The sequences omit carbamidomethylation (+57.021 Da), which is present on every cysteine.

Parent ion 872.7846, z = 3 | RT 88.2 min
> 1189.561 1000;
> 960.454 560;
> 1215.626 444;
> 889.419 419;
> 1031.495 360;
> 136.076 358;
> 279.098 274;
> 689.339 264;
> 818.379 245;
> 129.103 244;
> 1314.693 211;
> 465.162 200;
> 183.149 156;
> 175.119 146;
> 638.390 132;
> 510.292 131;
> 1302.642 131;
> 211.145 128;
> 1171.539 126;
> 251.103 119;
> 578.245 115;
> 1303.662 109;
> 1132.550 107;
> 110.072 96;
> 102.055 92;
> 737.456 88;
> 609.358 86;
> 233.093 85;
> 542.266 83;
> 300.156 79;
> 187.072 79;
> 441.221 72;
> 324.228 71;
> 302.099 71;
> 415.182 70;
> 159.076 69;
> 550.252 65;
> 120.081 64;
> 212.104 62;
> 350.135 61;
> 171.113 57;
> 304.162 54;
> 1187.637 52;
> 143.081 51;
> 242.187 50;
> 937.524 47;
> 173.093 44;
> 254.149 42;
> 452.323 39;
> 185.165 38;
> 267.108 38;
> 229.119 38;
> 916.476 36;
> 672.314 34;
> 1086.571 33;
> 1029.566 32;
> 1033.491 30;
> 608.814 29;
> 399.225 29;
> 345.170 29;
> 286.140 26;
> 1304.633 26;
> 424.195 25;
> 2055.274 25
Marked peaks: 175.119 y1+, 304.162 y2+, 441.221 y3+, 542.266 y4+, 689.339 y5+, 345.170 y5++, 818.379 y6+, 889.419 y7+, 960.454 y8+, 1031.495 y9+, 1132.550 y10+, 1189.561 y11+, 1302.642 y12+, 279.098 b2+, 350.135 b3+, 465.162 b4+, 578.245 b5+, 916.476 b8+, 1029.566 b9+, 1086.571 b10+, 1215.626 b11+, 1314.693 b12+, 424.195 y3-NH3+, 672.314 y5-NH3+, 1171.539 y11-H2O+, 251.103 a2+, 550.252 a5+, 1187.637 a11+, 143.081 internal AA, 159.076 internal GT, 171.113 internal LG, 173.093 internal TA, 183.149 internal PI-CO, 187.072 internal DA, 211.145 internal PI, 229.119 internal DL, 242.187 internal LK, 267.108 internal HE, 286.140 internal GEV, 300.156 internal ADL, 302.099 internal DAD, 324.228 internal PIL, 399.225 internal LGEV, 415.182 internal DADL, 452.323 internal LKPI, 510.292 internal PILGE, 609.358 internal PILGEV, 102.055 E immonium, 110.072 H immonium, 120.081 F immonium, 136.076 Y immonium
Candidate sequences: {"YDADLKPILGEVIGTAAAEFTHER": 0.99}
Modifications: none
Calculated mass: 2615.3231 Da
Precursor error: +3.4 ppm
Bonds covered: 20 of 23
Measured neutral mass: 2615.332 Da
Order not shown by the fragments: Y1-D2, K6-I8

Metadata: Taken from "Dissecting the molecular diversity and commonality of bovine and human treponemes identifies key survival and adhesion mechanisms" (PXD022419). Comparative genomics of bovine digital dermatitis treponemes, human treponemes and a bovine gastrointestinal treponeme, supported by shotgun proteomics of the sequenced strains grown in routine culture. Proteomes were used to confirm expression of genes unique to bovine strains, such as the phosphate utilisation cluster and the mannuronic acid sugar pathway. Conditions of this sample: material: cell pellet. The proteins underwent trypsin digestion. Measurements were performed with Q Exactive as the instrument.